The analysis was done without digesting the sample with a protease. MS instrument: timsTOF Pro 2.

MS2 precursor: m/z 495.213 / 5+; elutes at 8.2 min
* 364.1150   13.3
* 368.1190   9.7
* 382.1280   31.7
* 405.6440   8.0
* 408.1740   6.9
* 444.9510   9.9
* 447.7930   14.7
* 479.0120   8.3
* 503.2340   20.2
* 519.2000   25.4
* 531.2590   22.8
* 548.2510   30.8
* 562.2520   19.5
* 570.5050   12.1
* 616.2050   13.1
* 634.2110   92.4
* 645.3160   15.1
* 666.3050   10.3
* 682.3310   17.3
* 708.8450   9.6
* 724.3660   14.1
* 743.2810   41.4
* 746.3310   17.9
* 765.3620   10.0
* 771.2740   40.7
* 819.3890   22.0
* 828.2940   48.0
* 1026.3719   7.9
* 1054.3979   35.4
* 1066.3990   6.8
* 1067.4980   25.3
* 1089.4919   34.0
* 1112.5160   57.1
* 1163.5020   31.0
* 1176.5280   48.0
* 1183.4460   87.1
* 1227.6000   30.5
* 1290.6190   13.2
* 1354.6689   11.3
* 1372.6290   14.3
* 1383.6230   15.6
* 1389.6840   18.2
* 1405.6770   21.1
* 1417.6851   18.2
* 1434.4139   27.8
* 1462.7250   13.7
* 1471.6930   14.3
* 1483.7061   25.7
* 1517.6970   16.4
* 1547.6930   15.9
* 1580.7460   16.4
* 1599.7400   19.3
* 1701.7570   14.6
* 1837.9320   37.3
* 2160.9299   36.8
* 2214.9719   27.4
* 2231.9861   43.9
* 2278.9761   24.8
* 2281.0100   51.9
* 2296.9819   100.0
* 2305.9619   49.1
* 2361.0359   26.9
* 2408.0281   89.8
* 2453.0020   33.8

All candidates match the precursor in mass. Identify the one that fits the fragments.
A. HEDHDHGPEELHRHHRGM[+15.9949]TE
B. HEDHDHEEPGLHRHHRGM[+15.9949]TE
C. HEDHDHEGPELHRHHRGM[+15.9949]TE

A, peptide HEDHDHGPEELHRHHRGM[+15.9949]TE. Matches (b and y ions) = 13 for A, 10 for B and 11 for C.

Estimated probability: 99%
Peak assignments:
634.2110	b5
1183.4460	b10
1112.5160	b18++
828.2940	b7
1176.5280	y9
743.2810	a6
771.2740	b6
1054.3979	b9
382.1280	b3
1483.7061	y12-CH4SO
519.2000	b4
819.3890	y7-CH4SO
746.3310	y6
682.3310	y6-CH4SO
1580.7460	y13-CH4SO
1547.6930	y12
645.3160	y10++
1701.7570	y14
364.1150	b3-H2O
616.2050	b5-H2O
1354.6689	y11-CH4SO
765.3620	y12-H2O++
368.1190	internal DHD
405.6440	b7-H2O++